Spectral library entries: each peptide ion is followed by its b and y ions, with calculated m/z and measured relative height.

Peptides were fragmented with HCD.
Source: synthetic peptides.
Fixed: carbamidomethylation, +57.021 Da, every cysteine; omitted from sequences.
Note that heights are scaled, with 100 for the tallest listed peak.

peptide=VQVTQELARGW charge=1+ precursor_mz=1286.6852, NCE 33
228.1343	100	b2
262.1186	9	y2
327.2027	49	b3
418.2197	25	y3
428.2504	28	b4
489.2568	25	y4
556.3090	19	b5
602.3409	86	y5
685.3515	64	b6
731.3835	16	y6
798.4356	25	b7
859.4421	17	y7
869.4727	13	b8
960.4897	12	y8
1025.5739	73	b9
1059.5582	11	y9
1082.5953	23	b10
1187.6167	3	y10

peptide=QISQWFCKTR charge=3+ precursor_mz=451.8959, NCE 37
175.1190	29	y1
202.6344	1	y3++
242.1499	2	b2
276.1666	29	y2
282.6497	12	y4++
329.1819	3	b3
356.1840	14	y5++
404.2616	38	y3
449.2236	10	y6++
513.2529	1	y7++
556.7689	6	y8++
564.2922	100	y4
643.3198	1	b5
711.3607	80	y5
897.4399	46	y6
1025.4985	1	y7
1112.5305	1	y8

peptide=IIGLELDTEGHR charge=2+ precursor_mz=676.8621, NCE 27
175.1190	6	y1
227.1754	39	b2
284.1969	34	b3
312.1779	2	y2
369.1993	9	y3
397.2809	8	b4
414.2039	2	y7++
478.7253	6	y8++
498.2419	4	y4
526.3235	13	b5
535.2673	7	y9++
563.7780	67	y10++
599.2896	17	y5
620.3200	37	y11++
639.4076	3	b6
714.3165	32	y6
754.4345	3	b7
827.4006	39	y7
855.4822	1	b8
956.4432	52	y8
984.5248	1	b9
1041.5463	1	b10
1069.5272	8	y9
1126.5487	100	y10
1178.6052	2	b11
1239.6328	4	y11

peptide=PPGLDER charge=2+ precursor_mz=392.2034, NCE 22
175.1190	5	y1
195.1128	3	b2
252.1343	1	b3
304.1616	65	y2
343.6770	100	y6++
365.2183	1	b4
419.1885	2	y3
480.2453	49	b5
532.2725	1	y4
589.2940	13	y5
609.2878	2	b6
686.3468	52	y6

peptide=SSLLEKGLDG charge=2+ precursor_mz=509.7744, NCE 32
175.0713	32	b2
191.0663	24	y2
288.1554	19	b3
361.1718	2	y4
366.2003	3	y7++
401.2395	5	b4
422.7424	4	y8++
489.2667	41	y5
530.2820	3	b5
618.3093	74	y6
715.3985	10	b7
731.3934	100	y7
828.4825	8	b8
844.4775	34	y8
931.5095	5	y9
943.5095	2	b9

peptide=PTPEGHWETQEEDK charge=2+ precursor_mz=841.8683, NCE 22
147.1128	1	y1
199.1077	4	b2
262.1397	2	y2
619.2834	4	b6
742.8181	100	y12++
749.3312	2	y6
768.8155	10	b13++
793.3419	10	y13++
805.3628	2	b7
1064.4531	2	y8
1201.5120	2	y9
1258.5334	2	y10
1421.5968	2	b12
1484.6288	2	y12

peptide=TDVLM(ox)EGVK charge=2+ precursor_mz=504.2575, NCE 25
147.1128	23	y1
217.0819	100	b2
246.1812	2	y2
303.2027	8	y3
316.1503	43	b3
346.6860	2	y6++
396.2202	30	y7++
429.2344	6	b4
432.2453	12	y4
453.7337	3	y8++
579.2807	46	y5
692.3647	98	y6
791.4332	81	y7
906.4601	15	y8

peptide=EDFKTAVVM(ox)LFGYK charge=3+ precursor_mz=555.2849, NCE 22
147.1128	7	y1
245.0768	6	b2
257.6367	1	y4++
310.1761	3	y2
314.1787	6	y5++
346.6661	1	b6++
367.1976	20	y3
387.6964	25	y6++
392.1452	1	b3
396.2003	4	b7++
437.2306	68	y7++
445.7346	4	b8++
486.7648	8	y8++
514.2660	39	y4
519.2523	9	b9++
522.2833	2	y9++
572.8072	2	y10++
575.7943	3	b10++
627.3501	53	y5
636.8547	6	y11++
649.3285	1	b11++
677.8392	1	b12++
692.3250	7	b6
710.3889	24	y12++
759.3708	1	b13++
767.9023	6	y13++
774.3855	100	y6
791.3934	22	b7
873.4539	39	y7
890.4618	5	b8
972.5223	2	y8
1037.4972	3	b9
1043.5594	1	y9
1144.6071	1	y10
1150.5813	1	b10

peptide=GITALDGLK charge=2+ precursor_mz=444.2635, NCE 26
147.1128	3	y1
171.1128	17	b2
260.1969	1	y2
272.1605	5	b3
273.1683	1	y5++
308.6869	1	y6++
317.2183	10	y3
343.1976	1	b4
359.2107	9	y7++
415.7527	1	y8++
432.2453	7	y4
456.2816	1	b5
545.3293	25	y5
571.3086	2	b6
616.3665	25	y6
717.4141	100	y7
741.4141	1	b8

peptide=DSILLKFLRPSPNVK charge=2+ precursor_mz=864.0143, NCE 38
147.1128	21	y1
203.0663	23	b2
246.1812	10	y2
316.1503	100	b3
360.2242	3	y3
429.2344	35	b4
457.2769	20	y4
542.3184	6	b5
544.3090	4	y5
593.3588	10	y10++
641.3617	16	y6
649.9008	10	y11++
706.4428	7	y12++
741.4274	6	b13++
797.4628	14	y7
817.4818	5	b7
910.5469	20	y8
1057.6152	85	y9
1086.6670	5	b9
1185.7102	72	y10
1298.7943	46	y11
1411.8784	23	y12